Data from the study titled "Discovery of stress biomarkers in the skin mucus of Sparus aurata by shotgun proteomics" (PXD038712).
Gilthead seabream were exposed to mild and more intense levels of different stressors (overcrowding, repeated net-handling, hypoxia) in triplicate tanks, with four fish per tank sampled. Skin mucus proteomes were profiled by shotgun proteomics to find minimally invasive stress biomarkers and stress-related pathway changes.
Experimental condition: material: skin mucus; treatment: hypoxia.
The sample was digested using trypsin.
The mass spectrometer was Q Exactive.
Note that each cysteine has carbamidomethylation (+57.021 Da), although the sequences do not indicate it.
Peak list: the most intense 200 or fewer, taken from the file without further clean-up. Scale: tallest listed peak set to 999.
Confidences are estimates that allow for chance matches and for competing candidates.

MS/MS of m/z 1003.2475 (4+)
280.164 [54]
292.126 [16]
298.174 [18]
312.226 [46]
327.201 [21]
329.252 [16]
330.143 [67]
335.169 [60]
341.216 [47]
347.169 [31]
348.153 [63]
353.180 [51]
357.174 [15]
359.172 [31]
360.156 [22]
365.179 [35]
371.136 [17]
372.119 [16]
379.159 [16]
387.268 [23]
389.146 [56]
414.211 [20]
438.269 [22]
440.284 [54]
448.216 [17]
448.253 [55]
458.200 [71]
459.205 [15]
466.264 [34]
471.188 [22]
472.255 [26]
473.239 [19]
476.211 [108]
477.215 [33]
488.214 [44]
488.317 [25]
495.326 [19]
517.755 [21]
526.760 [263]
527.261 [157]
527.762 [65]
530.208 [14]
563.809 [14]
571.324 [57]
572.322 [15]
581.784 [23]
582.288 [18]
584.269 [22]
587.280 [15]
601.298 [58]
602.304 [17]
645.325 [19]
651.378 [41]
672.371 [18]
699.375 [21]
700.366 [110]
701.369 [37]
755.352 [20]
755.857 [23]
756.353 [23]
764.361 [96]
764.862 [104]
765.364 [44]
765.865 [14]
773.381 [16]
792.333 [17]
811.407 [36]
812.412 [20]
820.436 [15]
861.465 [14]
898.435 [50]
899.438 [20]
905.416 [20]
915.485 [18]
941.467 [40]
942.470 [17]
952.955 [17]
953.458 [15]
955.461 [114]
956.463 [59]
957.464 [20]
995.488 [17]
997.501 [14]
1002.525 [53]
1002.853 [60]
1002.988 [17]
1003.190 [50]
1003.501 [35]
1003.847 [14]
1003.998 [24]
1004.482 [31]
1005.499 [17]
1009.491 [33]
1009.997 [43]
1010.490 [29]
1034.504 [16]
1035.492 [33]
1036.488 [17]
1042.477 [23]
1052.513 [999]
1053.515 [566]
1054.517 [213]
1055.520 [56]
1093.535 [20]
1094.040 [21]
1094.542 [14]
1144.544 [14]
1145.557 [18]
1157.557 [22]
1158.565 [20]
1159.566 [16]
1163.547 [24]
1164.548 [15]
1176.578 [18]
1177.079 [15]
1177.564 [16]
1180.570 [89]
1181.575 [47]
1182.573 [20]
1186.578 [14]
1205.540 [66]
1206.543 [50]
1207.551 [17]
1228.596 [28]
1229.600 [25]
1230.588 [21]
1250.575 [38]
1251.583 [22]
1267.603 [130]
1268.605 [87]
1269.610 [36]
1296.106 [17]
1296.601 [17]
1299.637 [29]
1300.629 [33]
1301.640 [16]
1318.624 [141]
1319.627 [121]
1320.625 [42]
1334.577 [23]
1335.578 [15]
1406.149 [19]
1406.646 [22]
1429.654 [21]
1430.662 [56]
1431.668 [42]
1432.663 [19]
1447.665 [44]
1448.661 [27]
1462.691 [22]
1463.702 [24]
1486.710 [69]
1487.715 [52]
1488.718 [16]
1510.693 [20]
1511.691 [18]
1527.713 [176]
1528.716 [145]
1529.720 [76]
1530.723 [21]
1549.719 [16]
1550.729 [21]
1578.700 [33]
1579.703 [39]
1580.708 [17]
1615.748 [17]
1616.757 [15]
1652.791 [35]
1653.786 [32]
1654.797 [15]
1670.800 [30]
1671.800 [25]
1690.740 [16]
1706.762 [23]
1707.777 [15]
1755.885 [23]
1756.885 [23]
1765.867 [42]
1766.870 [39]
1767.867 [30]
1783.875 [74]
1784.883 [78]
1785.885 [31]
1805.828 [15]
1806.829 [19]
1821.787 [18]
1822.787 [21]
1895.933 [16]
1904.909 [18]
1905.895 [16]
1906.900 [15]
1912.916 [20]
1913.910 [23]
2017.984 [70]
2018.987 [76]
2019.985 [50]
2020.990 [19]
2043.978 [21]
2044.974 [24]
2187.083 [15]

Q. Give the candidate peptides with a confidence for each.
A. VLVQMEPSESYEVIHYIPAPSLPYSQPGSCYTLVR (confidence 0.99)

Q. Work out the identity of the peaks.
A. 280.164 = PSL-H2O internal; 298.174 = PSL internal; 312.226 = b3; 330.143 = PYS-H2O internal; 341.216 = LVQ internal; 348.153 = PYS internal; 353.180 = PAPS internal; 359.172 = VQM internal; 371.136 = QME-H2O internal; 379.159 = YSQ internal; 387.268 = y3; 389.146 = QME internal; 414.211 = IHY internal; 440.284 = b4; 466.264 = PAPSL internal; 472.255 = LVQM internal; 476.211 = PYSQ internal; 477.215 = PYSQ internal isotope; 488.214 = VQME internal; 488.317 = y4; 517.755 = y9-H2O^2+; 526.760 = y9^2+; 527.261 = y9^2+ isotope; 527.762 = y9^2+ 2nd isotope; 571.324 = b5; 572.322 = b5 isotope; 581.784 = y10-H2O^2+; 582.288 = y10-H2O^2+ isotope; 651.378 = y5; 672.371 = a6; 700.366 = b6; 701.369 = b6 isotope; 755.352 = y13-H2O^2+; 755.857 = y13-H2O^2+ isotope; 756.353 = y13-H2O^2+ 2nd isotope; 764.361 = y13^2+; 764.862 = y13^2+ isotope; 765.364 = y13^2+ 2nd isotope; 765.865 = y13^2+ 3rd isotope; 811.407 = y6; 812.412 = y6 isotope; 898.435 = y7; 899.438 = y7 isotope; 952.955 = b16^2+; 953.458 = b16^2+ isotope; 955.461 = y8; 956.463 = y8 isotope; 957.464 = y8 2nd isotope; 995.488 = b9-H2O; 1009.491 = b17^2+; 1009.997 = b17^2+ isotope; 1010.490 = b17^2+ 2nd isotope; 1034.504 = y9-H2O; 1035.492 = y9-NH3; 1036.488 = y9-NH3 isotope; 1052.513 = y9; 1053.515 = y9 isotope; 1054.517 = y9 2nd isotope; 1055.520 = y9 3rd isotope; 1093.535 = b19^2+; 1094.040 = b19^2+ isotope; 1094.542 = b19^2+ 2nd isotope; 1163.547 = y10-NH3; 1164.548 = y10-NH3 isotope; 1176.578 = b21-H2O^2+; 1177.079 = b21-H2O^2+ isotope; 1180.570 = y10; 1181.575 = y10 isotope; 1182.573 = y10 2nd isotope; 1250.575 = y11-NH3; 1251.583 = y11-NH3 isotope; 1267.603 = y11; 1268.605 = y11 isotope; 1269.610 = y11 2nd isotope; 1430.662 = y12; 1431.668 = y12 isotope; 1432.663 = y12 2nd isotope; 1510.693 = y13-NH3; 1511.691 = y13-NH3 isotope; 1527.713 = y13; 1528.716 = y13 isotope; 1529.720 = y13 2nd isotope; 1530.723 = y13 3rd isotope; 1895.933 = y17; 1904.909 = b16; 2017.984 = b17; 2018.987 = b17 isotope; 2019.985 = b17 2nd isotope; 2020.990 = b17 3rd isotope

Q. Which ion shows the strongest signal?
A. What appears at m/z 1052.513 is y9, namely the last 9 residues (PGSCYTLVR), charge 1+.

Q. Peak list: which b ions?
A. b3, b4, b5, b6, b16, b17 and b19.

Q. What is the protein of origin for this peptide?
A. Coatomer subunit gamma (COPG2, A0A671Z1E9), residues 676 to 710.

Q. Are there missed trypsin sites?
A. Count: 0.